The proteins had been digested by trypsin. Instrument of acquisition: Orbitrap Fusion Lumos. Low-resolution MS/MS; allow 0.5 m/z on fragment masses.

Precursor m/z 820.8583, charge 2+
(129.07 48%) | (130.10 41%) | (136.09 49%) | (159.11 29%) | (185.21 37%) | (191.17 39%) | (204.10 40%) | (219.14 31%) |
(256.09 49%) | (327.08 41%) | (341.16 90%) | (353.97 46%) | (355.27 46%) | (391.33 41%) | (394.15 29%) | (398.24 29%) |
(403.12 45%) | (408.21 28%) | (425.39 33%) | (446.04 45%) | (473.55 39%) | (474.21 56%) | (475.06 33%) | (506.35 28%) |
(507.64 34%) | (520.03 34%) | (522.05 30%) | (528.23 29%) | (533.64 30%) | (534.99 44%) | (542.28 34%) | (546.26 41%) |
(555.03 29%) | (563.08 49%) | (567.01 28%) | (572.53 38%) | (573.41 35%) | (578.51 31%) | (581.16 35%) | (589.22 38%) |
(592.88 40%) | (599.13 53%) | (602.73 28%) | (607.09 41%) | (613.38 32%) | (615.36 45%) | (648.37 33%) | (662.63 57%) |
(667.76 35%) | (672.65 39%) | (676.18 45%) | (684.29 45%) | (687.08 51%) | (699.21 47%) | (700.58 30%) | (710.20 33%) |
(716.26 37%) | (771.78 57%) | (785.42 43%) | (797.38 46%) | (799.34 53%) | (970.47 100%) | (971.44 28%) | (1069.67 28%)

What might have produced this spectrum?
FAS[Phospho]DAVGNDTLEHGK (secure)

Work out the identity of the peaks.
m/z 129.07: y1-H2O
m/z 191.17: a2
m/z 204.10: y2
m/z 219.14: b2
m/z 341.16: y3
m/z 403.12: b4-H3PO4
m/z 474.21: b5-H3PO4
m/z 555.03: b5-NH3
m/z 684.29: y6
m/z 771.78: prec-H3PO4(2+)
m/z 799.34: y7
m/z 970.47: y9
m/z 971.44: y9 13C
m/z 1069.67: y10

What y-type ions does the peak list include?
y2, y3, y6, y7, y9 and y10.

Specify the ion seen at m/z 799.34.
Ion: y7. m/z: 799.34. Corresponds to the last 7 residues (DTLEHGK), charge 1+.

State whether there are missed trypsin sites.
Missed cleavages: none.

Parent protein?
NAD-specific glutamate dehydrogenase (GDH2, P33327), residues 148 to 162.